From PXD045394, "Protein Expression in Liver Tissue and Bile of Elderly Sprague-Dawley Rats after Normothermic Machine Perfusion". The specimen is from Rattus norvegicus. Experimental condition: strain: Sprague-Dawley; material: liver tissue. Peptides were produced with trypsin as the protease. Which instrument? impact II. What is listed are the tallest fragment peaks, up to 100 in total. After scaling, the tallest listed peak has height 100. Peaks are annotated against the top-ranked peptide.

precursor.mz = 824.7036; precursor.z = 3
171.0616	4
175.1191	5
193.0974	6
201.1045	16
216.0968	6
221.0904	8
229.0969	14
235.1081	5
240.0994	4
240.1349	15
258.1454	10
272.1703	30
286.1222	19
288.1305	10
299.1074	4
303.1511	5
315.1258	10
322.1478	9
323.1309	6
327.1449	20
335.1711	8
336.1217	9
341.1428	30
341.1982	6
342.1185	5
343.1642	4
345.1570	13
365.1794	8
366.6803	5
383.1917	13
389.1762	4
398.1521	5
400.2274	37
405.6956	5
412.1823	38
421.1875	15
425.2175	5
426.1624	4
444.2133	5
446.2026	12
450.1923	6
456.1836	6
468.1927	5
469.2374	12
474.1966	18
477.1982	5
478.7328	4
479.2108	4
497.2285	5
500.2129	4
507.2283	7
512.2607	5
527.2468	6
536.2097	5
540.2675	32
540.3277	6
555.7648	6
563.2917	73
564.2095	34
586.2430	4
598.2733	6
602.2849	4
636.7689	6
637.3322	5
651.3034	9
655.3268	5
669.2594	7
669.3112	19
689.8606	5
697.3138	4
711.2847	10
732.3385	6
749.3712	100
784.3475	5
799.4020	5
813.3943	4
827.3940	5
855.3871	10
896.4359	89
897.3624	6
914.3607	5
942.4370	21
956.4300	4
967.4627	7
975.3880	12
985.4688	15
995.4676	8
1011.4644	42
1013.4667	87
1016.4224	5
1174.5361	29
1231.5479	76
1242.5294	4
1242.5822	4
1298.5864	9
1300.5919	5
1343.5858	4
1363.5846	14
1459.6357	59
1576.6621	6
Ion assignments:
* 175.1191 = y1
* 272.1703 = y2
* 400.2274 = y3
* 563.2917 = y4
* 749.3712 = y5
* 896.4359 = y6
* 1011.4644 = y7
* 1174.5361 = y8
* 1231.5479 = y9
* 1459.6357 = y11
* 345.1570 = b3
* 474.1966 = b4
* 602.2849 = b5
* 813.3943 = b8
* 942.4370 = b9
* 1013.4667 = b10
* 507.2283 = b10 2+
* 555.7648 = b11 2+
* 1298.5864 = b13
* 1576.6621 = b15
* 732.3385 = y5-NH3
* 366.6803 = y5-NH3 2+
* 497.2285 = y7-H2O 2+
* 327.1449 = b3-H2O
* 456.1836 = b4-H2O
* 995.4676 = b10-H2O
* 446.2026 = a4
* 985.4688 = a10
* 193.0974 = int(GY-CO)
* 221.0904 = int(GY)
* 240.1349 = int(EK-H2O)
* 258.1454 = int(EK)
* 286.1222 = int(PMG)
* 341.1428 = int(PGGE)
* 412.1823 = int(PGGEA)
* 426.1624 = int(YDF)
* 564.2095 = int(PMGYD)
Putative peptide: GTWEKPGGEAPMGYDFWYQPR, 99%
Modified residues: none; Cleavages seen: 16 of 20; Protein match: Methanethiol oxidase (Selenbp1, Q8VIF7); Location: 175-195; Measured neutral mass: 2471.089 Da; Order taken from the database: G1-W3, P6-G8